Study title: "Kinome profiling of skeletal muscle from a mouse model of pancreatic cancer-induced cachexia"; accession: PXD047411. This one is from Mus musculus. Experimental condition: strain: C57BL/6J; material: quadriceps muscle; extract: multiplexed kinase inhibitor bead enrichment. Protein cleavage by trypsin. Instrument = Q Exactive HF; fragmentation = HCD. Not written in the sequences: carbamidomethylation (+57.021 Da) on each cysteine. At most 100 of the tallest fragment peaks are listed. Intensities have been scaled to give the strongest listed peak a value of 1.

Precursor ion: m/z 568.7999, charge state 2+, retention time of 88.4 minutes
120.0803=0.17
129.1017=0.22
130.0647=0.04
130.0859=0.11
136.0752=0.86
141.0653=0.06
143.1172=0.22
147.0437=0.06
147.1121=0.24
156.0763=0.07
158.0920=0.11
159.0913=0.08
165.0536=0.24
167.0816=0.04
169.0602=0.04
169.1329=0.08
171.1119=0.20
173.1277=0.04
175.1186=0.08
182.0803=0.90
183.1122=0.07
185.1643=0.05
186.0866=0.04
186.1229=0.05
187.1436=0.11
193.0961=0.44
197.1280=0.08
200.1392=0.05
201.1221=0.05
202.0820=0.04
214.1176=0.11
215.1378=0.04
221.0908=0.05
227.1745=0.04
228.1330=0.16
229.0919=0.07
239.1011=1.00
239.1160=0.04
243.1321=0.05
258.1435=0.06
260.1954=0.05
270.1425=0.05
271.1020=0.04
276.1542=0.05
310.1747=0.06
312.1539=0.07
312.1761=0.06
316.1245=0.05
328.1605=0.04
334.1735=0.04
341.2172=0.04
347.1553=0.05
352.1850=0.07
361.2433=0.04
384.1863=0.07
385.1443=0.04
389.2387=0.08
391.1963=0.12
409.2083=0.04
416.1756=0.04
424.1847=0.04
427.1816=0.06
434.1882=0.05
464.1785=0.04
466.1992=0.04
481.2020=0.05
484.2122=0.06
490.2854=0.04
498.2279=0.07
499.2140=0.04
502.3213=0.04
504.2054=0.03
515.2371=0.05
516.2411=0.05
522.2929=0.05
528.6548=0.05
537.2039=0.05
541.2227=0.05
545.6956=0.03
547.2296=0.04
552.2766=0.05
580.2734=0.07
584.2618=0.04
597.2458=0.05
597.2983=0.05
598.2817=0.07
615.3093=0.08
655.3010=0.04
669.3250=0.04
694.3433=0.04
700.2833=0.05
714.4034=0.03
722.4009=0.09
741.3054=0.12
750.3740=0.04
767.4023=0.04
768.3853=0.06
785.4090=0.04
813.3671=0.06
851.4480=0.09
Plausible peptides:
  VNNSSLIGLGY (99%)
PTMs: none
Calculated mass: 1135.5873 Da
Error: -1.8 ppm
Bond coverage: 8 of 10
Measured neutral mass: 1135.585 Da
Residues whose order the peaks leave open: V1-N2, S5-L6
Peak labels: y1 +Y (182.0803), y2 +G (239.1011), y3 +L (352.1850), y4 +G (409.2083), y5 +I (522.2929), y7 +SL (722.4009), b2 +VN (214.1176), b3 +N (328.1605), b6 +SSL (615.3093), b8 +IG (785.4090), y2-H2O (221.0908), y3-H2O (334.1735), y4-H2O (391.1963), b5-H2O (484.2122), b6-H2O (597.2983), b6-NH3 (598.2817), b8-H2O (767.4023), b8-NH3 (768.3853), a2 (186.1229), internal-GLG (228.1330), internal-NNS (316.1245), internal-IGLG (341.2172), immonium Y (136.0752)